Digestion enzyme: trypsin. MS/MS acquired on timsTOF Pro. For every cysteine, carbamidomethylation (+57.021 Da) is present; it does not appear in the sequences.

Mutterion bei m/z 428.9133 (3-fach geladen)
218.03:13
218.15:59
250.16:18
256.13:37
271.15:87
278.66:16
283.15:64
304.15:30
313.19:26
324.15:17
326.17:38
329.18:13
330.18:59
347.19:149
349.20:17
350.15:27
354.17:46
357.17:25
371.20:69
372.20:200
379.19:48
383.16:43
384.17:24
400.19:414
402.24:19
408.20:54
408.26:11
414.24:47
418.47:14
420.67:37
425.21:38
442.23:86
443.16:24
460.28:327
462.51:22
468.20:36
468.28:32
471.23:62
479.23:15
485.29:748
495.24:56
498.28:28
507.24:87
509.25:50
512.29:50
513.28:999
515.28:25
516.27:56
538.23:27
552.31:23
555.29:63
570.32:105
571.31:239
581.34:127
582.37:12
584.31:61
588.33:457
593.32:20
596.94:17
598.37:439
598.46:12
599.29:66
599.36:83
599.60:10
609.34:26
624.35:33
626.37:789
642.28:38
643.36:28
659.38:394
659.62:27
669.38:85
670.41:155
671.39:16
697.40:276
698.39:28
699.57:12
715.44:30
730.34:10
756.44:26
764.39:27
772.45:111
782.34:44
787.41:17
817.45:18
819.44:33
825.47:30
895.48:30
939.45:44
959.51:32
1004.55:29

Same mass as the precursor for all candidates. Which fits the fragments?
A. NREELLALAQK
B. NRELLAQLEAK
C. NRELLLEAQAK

B
The matched b and y ions number 2 for A, 14 for B and 8 for C.

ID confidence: 0.99
Peaks accounted for: 513.28 = b4 | 626.37 = b5 | 485.29 = a4 | 588.33 = y5 | 598.37 = a5 | 400.19 = b3 | 659.38 = y6 | 460.28 = y4 | 697.40 = b6 | 571.31 = y5-17 | 372.20 = a3 | 347.19 = y3 | 772.45 = y7 | 570.32 = y5-18 | 271.15 = b2 | 442.23 = int(AQLE) | 218.15 = y2 | 330.18 = y6^2 | 383.16 = b3-17 | 825.47 = b7 | 313.19 = int(LAQ) | 609.34 = b5-17 | 349.20 = b6^2 | 329.18 = y3-18